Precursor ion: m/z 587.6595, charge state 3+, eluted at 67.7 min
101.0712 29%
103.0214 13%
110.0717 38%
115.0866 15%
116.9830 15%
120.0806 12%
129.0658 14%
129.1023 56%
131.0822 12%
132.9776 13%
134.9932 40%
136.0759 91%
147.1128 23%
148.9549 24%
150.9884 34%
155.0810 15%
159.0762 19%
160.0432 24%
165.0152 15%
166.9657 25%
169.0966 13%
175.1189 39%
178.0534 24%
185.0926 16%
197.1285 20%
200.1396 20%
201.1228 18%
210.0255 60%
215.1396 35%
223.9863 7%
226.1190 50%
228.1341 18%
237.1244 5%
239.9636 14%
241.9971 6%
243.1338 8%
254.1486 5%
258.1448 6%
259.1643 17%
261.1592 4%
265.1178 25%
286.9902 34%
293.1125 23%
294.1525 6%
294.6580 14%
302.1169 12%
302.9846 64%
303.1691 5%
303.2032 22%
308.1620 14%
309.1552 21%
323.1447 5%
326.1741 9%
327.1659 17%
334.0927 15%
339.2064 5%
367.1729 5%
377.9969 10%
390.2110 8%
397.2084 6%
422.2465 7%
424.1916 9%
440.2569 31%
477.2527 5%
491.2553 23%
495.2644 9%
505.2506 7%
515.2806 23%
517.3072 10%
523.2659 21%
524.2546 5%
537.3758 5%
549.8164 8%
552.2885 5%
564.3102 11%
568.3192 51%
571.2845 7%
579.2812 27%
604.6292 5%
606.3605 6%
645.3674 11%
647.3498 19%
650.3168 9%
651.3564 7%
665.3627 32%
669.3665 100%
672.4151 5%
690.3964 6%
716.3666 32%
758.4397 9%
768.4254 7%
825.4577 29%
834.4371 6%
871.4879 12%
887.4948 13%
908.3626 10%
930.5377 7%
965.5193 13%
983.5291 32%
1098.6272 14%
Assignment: LPQPQTIGTGVTGAHGVK
Assignment confidence: near certain
Calculated monoisotopic mass: 1759.9581 Da
Mass error: -0.8 ppm
Share of listed intensity explained: 29%
Bond coverage: 10 of 17
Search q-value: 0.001
From protein: Protein to be involved in spindle matrix formation (A0A4D5RXH9)
Protein's organism: Ixodes scapularis
Annotation: 101.0712 is Q immonium, 110.0717 is H immonium, 129.1023 is y1-18, 147.1128 is y1, 258.1448 is int. TGV, 303.2032 is y3, 309.1552 is int. PQT-18, 323.1447 is int. GAHG, 327.1659 is int. PQT, 339.2064 is b3, 367.1729 is int. TGAH, 440.2569 is y4, 564.3102 is b5, 568.3192 is y6, 647.3498 is b6-18, 651.3564 is y7-18, 665.3627 is b6, 669.3665 is y7, 825.4577 is y9, 965.5193 is y11-18, 983.5291 is y11

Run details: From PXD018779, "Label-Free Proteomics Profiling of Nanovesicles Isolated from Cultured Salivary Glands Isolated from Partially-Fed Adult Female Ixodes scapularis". The material is from Ixodes scapularis. Salivary gland culture 24 h in vesicle-free L15C300; vesicles concentrated (300 kDa), sucrose gradient, ultracentrifuged; SDS-PAGE, silver stain, in-gel trypsin/Lys-C digestion, ZipTip; nanoLC C18 180 min gradient, Q Exactive HF DDA. Recorded for this sample: material: salivary gland extracellular vesicles; time: partially fed adult female, 24 hours ex vivo culture; medium: L15C300 vesicle-free medium; extract: sucrose gradient vesicle fraction. Enzymatic digestion was performed using trypsin. Analysis was carried out on Q Exactive HF.